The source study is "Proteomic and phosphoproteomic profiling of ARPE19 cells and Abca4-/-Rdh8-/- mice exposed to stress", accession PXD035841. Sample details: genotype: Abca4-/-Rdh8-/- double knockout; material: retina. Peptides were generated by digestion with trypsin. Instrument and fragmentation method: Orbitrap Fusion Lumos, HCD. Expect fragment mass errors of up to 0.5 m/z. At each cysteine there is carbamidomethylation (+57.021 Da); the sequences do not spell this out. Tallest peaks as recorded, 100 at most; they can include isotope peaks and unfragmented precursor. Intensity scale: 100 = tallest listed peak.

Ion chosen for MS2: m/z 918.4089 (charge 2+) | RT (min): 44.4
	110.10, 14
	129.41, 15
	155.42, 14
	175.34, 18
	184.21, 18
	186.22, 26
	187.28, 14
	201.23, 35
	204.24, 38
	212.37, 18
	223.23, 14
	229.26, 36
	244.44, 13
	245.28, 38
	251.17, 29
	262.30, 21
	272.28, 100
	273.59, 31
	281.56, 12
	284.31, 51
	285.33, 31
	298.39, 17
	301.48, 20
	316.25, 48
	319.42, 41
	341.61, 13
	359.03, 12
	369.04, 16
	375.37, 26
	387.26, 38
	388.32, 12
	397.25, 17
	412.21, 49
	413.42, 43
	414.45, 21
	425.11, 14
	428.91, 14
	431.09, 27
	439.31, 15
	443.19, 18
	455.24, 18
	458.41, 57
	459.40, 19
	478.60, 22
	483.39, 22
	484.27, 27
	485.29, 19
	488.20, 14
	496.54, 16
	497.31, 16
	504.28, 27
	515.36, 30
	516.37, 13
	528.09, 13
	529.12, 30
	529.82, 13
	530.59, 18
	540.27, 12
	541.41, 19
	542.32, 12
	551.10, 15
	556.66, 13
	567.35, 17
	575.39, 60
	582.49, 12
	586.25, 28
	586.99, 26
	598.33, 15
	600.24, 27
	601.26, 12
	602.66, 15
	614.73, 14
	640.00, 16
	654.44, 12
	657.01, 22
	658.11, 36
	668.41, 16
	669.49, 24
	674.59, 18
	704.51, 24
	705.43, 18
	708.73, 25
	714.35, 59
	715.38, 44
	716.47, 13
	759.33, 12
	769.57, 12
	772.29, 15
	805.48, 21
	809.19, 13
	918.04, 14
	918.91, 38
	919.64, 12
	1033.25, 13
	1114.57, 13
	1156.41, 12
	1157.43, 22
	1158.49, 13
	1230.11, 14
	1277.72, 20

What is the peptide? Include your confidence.
NNSDQDEVETEAELSR - 90%

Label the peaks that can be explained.
175.34 is y1 +R, 262.30 is y2 +S, 375.37 is y3 +L, 504.28 is y4 +E, 575.39 is y5 +A, 704.51 is y6 +E, 805.48 is y7 +T, 1277.72 is y11, 229.26 is b2 +NN, 316.25 is b3 +S, 431.09 is b4 +D, 1114.57 is b10-H2O, 201.23 is a2

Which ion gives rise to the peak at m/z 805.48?
Identity of m/z 805.48: y7 - the last 7 residues (TEAELSR), charge 1+.

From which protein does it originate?
Nucleoredoxin-like protein 1 (Nxnl1, Q8VC33, Mus musculus), residues 13 to 28.

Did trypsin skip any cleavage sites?
Missed cleavages: none.

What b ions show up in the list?
b2, b3 and b4.